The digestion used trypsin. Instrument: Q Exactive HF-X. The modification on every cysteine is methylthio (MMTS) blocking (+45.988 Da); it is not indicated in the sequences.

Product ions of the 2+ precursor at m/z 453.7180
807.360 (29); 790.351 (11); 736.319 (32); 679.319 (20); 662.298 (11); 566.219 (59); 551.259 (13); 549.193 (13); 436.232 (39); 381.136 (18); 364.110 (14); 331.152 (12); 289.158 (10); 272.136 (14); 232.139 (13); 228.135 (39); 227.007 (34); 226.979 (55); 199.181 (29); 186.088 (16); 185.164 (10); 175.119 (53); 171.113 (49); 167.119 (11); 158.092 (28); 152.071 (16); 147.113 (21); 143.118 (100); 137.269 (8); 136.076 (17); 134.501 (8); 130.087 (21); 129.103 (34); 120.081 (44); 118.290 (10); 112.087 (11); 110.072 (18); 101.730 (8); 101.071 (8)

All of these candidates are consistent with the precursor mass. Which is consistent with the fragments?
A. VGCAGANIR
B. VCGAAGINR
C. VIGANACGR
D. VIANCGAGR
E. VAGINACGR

Candidate E.

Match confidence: almost certain
Explained peaks: imm R-NH3 112.087 | a2 143.118 | y1-NH3 158.092 | b2 171.113 | y1 175.119 | int NA 186.088 | b3 228.135 | y2 232.139 | y3-NH3 364.110 | y3 381.136 | y5-NH3 549.193 | y5 566.219 | y7 736.319 | y8 807.360